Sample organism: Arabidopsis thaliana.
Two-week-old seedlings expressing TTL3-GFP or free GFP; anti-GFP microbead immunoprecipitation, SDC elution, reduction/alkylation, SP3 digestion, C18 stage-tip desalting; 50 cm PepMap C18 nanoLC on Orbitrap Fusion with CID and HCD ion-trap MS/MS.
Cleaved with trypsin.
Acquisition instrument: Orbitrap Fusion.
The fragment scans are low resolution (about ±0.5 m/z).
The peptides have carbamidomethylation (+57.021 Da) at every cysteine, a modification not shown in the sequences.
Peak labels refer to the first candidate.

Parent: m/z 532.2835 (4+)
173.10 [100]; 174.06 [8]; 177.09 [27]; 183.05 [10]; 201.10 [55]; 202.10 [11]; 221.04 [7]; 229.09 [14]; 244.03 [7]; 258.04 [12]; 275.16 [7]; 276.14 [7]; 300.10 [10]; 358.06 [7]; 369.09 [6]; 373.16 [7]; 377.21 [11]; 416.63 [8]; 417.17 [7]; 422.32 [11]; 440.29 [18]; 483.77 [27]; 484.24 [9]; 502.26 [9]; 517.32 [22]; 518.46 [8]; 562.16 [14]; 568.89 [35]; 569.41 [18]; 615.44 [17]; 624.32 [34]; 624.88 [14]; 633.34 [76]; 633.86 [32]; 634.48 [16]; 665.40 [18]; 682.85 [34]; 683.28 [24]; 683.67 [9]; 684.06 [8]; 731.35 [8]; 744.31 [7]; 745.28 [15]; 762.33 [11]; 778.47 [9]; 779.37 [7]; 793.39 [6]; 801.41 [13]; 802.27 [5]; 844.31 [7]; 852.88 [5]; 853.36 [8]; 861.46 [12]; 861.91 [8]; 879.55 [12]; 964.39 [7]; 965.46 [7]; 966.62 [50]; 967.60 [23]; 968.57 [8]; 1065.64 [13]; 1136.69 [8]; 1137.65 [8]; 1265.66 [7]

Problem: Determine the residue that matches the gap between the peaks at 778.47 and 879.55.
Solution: That is a gap of 101.08, so it matches threonine (T) (residue mass 101.05).

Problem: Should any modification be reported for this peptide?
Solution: No modification to report.

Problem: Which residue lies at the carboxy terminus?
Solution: The residue is lysine (K).

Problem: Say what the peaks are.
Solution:
mz,ion
173.10,a2
633.34,b6 or y11 2+
201.10,b2
966.62,y8
568.89,y10 2+
682.85,y12 2+
624.32,b12 2+
483.77,y8 2+
967.60,y8 M+1
440.29,y7 2+
665.40,y5
615.44,b12-H2O 2+ or b6-H2O
745.28,b7-NH3
1065.64,y9
879.55,y7
762.33,b7
422.32,y3
377.21,a4
183.05,b2-H2O
778.47,y6
502.26,b5-NH3
861.91,y15 2+
731.35,b14 2+
1136.69,y10
275.16,y2
1265.66,y11
744.31,b7-H2O

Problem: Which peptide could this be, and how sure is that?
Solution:
1. SLGFNNEVEAVSTLDKFKK - very strong

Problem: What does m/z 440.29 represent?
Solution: The annotation at m/z 440.29 is y7 2+, which stands for the last 7 residues (TLDKFKK), charge 2+.

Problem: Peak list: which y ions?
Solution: y2, y3, y5, y6, y7, y8, y9, y10, y11, y12 and y15.

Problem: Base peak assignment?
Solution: At m/z 173.10: a2, corresponding to the first 2 residues (SL), charge 1+, minus CO.